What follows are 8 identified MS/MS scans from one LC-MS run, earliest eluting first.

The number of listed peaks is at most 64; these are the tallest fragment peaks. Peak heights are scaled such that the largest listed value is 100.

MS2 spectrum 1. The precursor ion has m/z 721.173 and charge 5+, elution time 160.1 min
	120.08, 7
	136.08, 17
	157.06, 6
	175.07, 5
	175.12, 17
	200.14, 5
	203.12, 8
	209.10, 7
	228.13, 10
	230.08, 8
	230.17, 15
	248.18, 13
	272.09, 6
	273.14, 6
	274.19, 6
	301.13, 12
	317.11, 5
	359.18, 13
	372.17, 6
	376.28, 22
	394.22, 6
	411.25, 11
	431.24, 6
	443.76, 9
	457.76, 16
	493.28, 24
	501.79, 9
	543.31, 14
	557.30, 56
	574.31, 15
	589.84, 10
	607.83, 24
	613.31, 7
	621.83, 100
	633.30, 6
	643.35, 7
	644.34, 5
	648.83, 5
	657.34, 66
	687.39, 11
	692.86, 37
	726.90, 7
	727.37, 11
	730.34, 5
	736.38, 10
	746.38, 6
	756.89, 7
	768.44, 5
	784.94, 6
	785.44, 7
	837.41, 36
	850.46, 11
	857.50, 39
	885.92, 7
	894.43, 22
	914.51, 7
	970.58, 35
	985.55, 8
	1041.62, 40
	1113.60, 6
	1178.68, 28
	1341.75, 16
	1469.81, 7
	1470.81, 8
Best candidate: [TMT6plex]-RWVNEAQEAASSDNIMVQYHALGLLYHVR as its M+2 isotope
Assignment confidence: very strong
Assignments:
136.08 immonium Y
157.06 int. SS-18
175.07 int. SS
175.12 y1
200.14 int. NI-28
209.10 int. HA
228.13 int. NI
230.08 int. DN
230.17 cleaved tag
273.14 int. YH-28
274.19 y2
301.13 int. YH
317.11 int. SDN
359.18 int. NIM
372.17 int. YHA
394.22 y3-17
411.25 y3
457.76 b5^2+
493.28 b6^2+
557.30 b7^2+
574.31 y4
589.84 y10^2+
613.31 b8-17^2+
621.83 b8^2+
648.83 b9-17^2+
657.34 b9^2+
687.39 y5
692.86 b10^2+
726.90 y12-17^2+
727.37 b11-18^2+
736.38 b11^2+
768.44 b4-17
784.94 y13^2+
785.44 y13^2+ isotope
837.41 b13^2+
850.46 y14^2+
857.50 y7
885.92 b14-17^2+
894.43 b14^2+
914.51 b5
970.58 y8
985.55 b6
1041.62 y9
1113.60 b7
1178.68 y10
1341.75 y11
1469.81 y12
1470.81 y12 isotope

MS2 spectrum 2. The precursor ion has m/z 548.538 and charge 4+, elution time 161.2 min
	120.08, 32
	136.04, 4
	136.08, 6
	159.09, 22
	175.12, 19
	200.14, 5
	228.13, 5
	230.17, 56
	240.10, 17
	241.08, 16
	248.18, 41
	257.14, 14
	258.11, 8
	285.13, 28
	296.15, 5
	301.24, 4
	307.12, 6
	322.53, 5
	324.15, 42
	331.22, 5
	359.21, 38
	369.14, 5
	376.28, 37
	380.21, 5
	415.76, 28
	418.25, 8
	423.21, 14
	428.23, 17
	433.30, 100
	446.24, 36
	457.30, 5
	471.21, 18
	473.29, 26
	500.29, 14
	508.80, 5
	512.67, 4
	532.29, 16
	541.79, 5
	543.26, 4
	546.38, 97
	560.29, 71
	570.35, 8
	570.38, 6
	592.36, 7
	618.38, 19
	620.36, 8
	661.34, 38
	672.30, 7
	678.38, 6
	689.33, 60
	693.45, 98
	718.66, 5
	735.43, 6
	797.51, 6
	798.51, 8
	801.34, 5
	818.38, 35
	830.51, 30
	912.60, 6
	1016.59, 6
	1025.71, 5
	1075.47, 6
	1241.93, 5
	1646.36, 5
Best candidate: [TMT6plex]-ESNEEEQVWHFLGK[TMT6plex] as its M+1 isotope
Assignment confidence: very strong
Assignments:
120.08 immonium F
159.09 immonium W
200.14 int. QV-28
228.13 int. QV
230.17 cleaved tag
240.10 int. EQ-18
257.14 int. HF-28
258.11 int. EQ
285.13 int. HF
296.15 int. WH-28
324.15 int. WH
331.22 a1
359.21 b1
376.28 y1
415.76 y5^2+
418.25 a2
423.21 int. VWH
428.23 b2-18
433.30 y2
446.24 b2
471.21 int. WHF
500.29 y6-17^2+
508.80 y6^2+
532.29 a3
543.26 b3-17
546.38 y3
560.29 b3
661.34 a4
672.30 b4-17
689.33 b4
693.45 y4
801.34 b5-17
818.38 b5
830.51 y5
1016.59 y6
1075.47 b7

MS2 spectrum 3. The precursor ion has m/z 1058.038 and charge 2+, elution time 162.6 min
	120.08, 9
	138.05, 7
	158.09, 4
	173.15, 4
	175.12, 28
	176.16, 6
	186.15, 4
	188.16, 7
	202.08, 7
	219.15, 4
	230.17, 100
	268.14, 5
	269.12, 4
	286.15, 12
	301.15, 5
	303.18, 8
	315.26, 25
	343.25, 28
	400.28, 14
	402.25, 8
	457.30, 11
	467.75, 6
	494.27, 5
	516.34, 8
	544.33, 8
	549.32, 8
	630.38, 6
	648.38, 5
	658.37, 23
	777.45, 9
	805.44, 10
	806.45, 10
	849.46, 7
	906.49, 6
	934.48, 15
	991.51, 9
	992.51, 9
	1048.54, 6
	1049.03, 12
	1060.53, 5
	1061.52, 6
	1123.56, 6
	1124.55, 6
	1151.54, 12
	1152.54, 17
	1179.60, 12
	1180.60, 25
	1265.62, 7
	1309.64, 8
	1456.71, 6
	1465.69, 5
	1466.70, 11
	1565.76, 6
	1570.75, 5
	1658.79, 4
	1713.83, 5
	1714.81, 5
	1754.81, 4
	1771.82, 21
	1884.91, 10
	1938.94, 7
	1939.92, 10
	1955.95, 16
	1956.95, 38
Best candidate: [TMT6plex]-LGGSNFEGC[Carbamidomethyl]ISN[Deamidated]VFVQR as its M+1 isotope
Assignment confidence: strong
Assignments:
120.08 immonium F
158.09 y1-17
175.12 y1
202.08 int. SN
230.17 cleaved tag
286.15 y2-17
303.18 y2
315.26 a1
343.25 b1
400.28 b2
402.25 y3
457.30 b3
516.34 a4
544.33 b4
549.32 y4
630.38 a5
648.38 y5
658.37 b5
777.45 a6
805.44 b6
806.45 b6 isotope
906.49 a7
934.48 b7
991.51 b8
992.51 b8 isotope
1048.54 parent-18^2+
1049.03 parent-17^2+
1123.56 y9
1151.54 b9
1152.54 b9 isotope
1309.64 y11
1456.71 y12
1466.70 b12
1565.76 b13
1570.75 y13
1714.81 y15
1754.81 y16-17
1771.82 y16
1939.92 b16

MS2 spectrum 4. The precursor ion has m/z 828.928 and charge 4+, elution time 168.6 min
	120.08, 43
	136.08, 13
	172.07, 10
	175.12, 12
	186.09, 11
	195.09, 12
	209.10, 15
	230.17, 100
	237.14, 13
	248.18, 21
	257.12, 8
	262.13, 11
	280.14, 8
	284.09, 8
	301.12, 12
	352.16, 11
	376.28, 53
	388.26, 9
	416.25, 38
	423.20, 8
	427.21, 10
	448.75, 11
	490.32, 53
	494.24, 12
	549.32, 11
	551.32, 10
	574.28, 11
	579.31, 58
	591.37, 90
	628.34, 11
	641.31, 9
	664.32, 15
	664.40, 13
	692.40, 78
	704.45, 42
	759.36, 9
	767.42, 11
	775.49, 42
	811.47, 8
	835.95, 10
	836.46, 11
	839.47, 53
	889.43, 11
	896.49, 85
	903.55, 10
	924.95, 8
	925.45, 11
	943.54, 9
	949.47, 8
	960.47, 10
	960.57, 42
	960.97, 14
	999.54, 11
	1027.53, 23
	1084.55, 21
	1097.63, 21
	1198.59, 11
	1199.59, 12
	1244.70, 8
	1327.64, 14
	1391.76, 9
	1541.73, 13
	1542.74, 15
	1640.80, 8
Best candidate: [TMT6plex]-WYLFGMGNEVDVHAAFFHGQALTNK[TMT6plex] as its M+2 isotope
Assignment confidence: very strong
Assignments:
120.08 immonium F
136.08 immonium Y
172.07 int. GN
186.09 int. GQ
195.09 int. HG
209.10 int. HA
230.17 cleaved tag
237.14 int. VH
257.12 int. GQA
280.14 int. HAA
301.12 int. GNE
352.16 int. DVH
376.28 y1
388.26 a1
416.25 b1
423.20 int. DVHA
427.21 int. HAAF
490.32 y2
549.32 y8^2+
551.32 a2
579.31 b2
591.37 y3
664.40 a3
692.40 b3
704.45 y4
767.42 y12^2+
775.49 y5
811.47 a4
835.95 y13^2+
836.46 y13^2+ isotope
839.47 b4
889.43 b13^2+
896.49 b5
903.55 y6
924.95 b14^2+
925.45 b14^2+ isotope
943.54 y7-17
960.47 b15^2+
960.57 y7
960.97 b15^2+ isotope
999.54 a6
1027.53 b6
1084.55 b7
1097.63 y8
1198.59 b8
1199.59 b8 isotope
1244.70 y9
1327.64 b9
1391.76 y10
1541.73 b11
1542.74 b11 isotope
1640.80 b12

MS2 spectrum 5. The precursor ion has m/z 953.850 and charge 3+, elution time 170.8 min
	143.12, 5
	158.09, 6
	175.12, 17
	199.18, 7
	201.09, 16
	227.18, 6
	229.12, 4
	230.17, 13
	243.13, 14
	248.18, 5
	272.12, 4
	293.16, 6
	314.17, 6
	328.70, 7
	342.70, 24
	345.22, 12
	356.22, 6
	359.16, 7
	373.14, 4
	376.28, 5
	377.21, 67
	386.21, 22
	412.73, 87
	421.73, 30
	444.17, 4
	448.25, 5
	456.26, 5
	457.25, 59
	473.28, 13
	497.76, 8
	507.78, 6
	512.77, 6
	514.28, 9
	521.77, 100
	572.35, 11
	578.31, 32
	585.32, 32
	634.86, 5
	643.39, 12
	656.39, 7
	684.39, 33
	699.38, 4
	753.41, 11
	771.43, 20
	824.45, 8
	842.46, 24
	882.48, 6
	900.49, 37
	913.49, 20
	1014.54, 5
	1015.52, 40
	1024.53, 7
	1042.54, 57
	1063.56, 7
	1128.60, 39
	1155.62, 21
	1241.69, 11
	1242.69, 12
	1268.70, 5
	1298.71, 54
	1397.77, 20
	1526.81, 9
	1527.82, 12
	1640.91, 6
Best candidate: [TMT6plex]-SM[Oxidation]GGAVSAAELLEVGILDEQAVQGLR as its M+1 isotope
Assignment confidence: strong
Assignments:
158.09 y1-17
175.12 y1
230.17 cleaved tag
272.12 int. AAE
314.17 int. AEL
345.22 y3
356.22 int. ELL
359.16 int. SAAE
373.14 int. DEQ
444.17 int. DEQA
456.26 y4-17
473.28 y4
514.28 b4-64
572.35 y5
585.32 b5-64
643.39 y6
684.39 b6-64
842.46 b8-64
882.48 y8-18
900.49 y8
913.49 b9-64
1015.52 y9
1042.54 b10-64
1128.60 y10
1155.62 b11-64
1241.69 y11
1242.69 y11 isotope
1268.70 b12-64
1298.71 y12
1397.77 y13
1526.81 y14
1527.82 y14 isotope

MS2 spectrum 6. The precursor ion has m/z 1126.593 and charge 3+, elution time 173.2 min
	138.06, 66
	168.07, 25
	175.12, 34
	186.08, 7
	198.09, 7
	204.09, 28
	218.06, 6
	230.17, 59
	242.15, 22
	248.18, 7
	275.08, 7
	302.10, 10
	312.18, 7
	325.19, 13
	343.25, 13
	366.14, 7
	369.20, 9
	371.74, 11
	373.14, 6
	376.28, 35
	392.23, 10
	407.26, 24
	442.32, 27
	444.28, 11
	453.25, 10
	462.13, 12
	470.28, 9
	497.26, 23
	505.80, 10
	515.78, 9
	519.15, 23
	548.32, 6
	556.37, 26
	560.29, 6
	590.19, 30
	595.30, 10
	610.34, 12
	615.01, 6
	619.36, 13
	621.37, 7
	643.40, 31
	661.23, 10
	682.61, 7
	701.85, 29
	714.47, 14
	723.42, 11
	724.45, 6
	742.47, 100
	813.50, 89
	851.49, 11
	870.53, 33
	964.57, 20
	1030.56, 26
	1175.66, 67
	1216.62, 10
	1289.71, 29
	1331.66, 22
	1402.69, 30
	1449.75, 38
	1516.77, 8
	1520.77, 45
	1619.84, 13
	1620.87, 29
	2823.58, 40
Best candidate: [TMT6plex]-LVNSVAGC[Carbamidomethyl]ADDALAGLVAC[Carbamidomethyl]NPNLQLLQGHR as its M+2 isotope
Assignment confidence: very strong
Assignments:
175.12 y1
218.06 int. GC[Carbamidomethyl]
230.17 cleaved tag
242.15 int. LQ
275.08 int. C[Carbamidomethyl]N
302.10 int. ADD
312.18 y2
325.19 int. PNL
343.25 b1
369.20 y3
373.14 int. ADDA
442.32 b2
453.25 int. PNLQ
462.13 int. C[Carbamidomethyl]ADD
497.26 y4
556.37 b3
610.34 y5
643.40 b4
714.47 a5
723.42 y6
724.45 b5-18
742.47 b5
813.50 b6
851.49 y7
870.53 b7
964.57 y8
1030.56 b8
1175.66 y10
1216.62 b10
1289.71 y11
1331.66 b11
1402.69 b12
1449.75 y12
1520.77 y13
1619.84 y14

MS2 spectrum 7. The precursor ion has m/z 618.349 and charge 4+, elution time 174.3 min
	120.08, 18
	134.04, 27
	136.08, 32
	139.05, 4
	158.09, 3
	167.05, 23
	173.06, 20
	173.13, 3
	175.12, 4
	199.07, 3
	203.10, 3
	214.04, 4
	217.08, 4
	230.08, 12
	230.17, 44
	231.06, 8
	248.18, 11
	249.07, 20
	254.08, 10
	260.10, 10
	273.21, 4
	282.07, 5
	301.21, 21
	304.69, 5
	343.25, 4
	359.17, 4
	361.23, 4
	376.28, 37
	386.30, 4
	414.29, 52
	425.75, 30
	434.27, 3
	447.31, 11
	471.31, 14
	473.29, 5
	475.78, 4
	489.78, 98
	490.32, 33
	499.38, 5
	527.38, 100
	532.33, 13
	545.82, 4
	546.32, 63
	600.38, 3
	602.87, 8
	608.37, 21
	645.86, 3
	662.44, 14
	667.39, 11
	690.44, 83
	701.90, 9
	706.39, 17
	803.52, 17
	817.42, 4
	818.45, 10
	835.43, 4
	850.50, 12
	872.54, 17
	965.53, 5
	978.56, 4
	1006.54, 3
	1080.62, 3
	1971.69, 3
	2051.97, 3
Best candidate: [TMT6plex]-IQHLEQLLESITESENK[TMT6plex] as its M+1 isotope
Assignment confidence: strong
Assignments:
230.17 cleaved tag
304.69 b3^2+
343.25 b1
361.23 b4^2+
376.28 y1
425.75 b5^2+
471.31 b2
473.29 y2-17
489.78 b6^2+
490.32 y2
546.32 b7^2+
602.87 b8^2+
608.37 b3
667.39 b9^2+
701.90 b10-18^2+
706.39 y4
817.42 y5-18
835.43 y5
850.50 b5
978.56 b6

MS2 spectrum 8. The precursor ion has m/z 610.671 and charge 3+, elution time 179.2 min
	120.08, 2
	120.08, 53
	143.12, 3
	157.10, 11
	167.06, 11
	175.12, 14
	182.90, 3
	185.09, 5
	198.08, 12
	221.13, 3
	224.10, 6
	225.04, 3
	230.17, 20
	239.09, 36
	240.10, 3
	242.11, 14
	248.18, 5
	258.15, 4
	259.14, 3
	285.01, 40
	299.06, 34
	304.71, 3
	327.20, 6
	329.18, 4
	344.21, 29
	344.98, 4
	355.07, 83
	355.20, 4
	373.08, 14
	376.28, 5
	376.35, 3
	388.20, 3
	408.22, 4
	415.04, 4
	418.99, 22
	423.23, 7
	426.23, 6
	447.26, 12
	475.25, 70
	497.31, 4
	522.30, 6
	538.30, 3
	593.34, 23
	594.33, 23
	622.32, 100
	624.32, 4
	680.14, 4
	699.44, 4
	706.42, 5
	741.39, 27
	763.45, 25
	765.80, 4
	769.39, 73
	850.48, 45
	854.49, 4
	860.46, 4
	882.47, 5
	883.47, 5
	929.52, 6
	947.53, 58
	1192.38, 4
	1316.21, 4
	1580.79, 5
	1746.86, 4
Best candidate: [TMT6plex]-NMFFIPSGLAVFTR as its M+1 isotope
Assignment confidence: very strong
Assignments:
120.08 immonium F
157.10 int. PS-28
175.12 y1
185.09 int. PS
224.10 int. PSG-18
230.17 cleaved tag
242.11 int. PSG
258.15 int. SGL
259.14 y2-17
329.18 int. SGLA
344.21 b1
355.20 int. IPSG
423.23 y3
426.23 int. PSGLA
447.26 a2
475.25 b2
522.30 y4
593.34 y5
594.33 a3
622.32 b3
706.42 y6
741.39 a4
763.45 y7
769.39 b4
850.48 y8
882.47 b5
883.47 b5 isotope
929.52 y9-18
947.53 y9

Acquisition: The sample is from Homo sapiens. Recorded for this sample: material: lung tissue; clinical group: never-smoker lung adenocarcinoma without EGFR or ALK alteration; extract: tryptic peptides, high-pH reversed-phase fraction, global proteome; fraction: 9. Proteolytic enzyme: trypsin. Fragmentation by HCD; spectra measured on Q Exactive.